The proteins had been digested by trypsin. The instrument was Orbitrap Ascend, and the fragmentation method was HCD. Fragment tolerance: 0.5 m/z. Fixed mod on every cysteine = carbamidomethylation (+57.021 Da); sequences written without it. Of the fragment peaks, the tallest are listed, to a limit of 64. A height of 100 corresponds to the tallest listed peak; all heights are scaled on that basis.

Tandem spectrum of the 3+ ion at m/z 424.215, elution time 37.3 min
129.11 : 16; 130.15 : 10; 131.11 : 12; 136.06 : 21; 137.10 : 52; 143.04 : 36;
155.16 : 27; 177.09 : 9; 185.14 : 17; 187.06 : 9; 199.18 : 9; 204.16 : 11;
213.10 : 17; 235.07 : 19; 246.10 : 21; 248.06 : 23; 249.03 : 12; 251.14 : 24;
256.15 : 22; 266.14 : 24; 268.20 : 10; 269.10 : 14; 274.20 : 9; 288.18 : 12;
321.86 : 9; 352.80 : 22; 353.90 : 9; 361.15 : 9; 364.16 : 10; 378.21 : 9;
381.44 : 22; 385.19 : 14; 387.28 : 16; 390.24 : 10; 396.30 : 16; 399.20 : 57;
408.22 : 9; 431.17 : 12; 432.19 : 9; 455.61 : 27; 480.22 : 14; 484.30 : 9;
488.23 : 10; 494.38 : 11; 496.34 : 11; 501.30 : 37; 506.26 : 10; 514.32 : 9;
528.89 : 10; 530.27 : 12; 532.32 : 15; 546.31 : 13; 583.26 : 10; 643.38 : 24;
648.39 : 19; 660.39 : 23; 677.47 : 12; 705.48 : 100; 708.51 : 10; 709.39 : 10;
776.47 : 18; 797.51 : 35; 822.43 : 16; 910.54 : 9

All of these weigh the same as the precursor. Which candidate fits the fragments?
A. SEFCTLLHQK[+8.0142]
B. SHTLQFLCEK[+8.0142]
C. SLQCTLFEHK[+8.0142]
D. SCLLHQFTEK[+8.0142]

Candidate D.

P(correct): 0.99
What each peak is: {"137.10": "y1-H2O", "143.04": "y2++", "155.16": "y1", "248.06": "b2", "361.15": "b3", "385.19": "y3", "399.20": "y6++", "494.38": "b8++", "514.32": "y4-H2O", "532.32": "y4", "660.39": "y5", "797.51": "y6", "910.54": "y7"}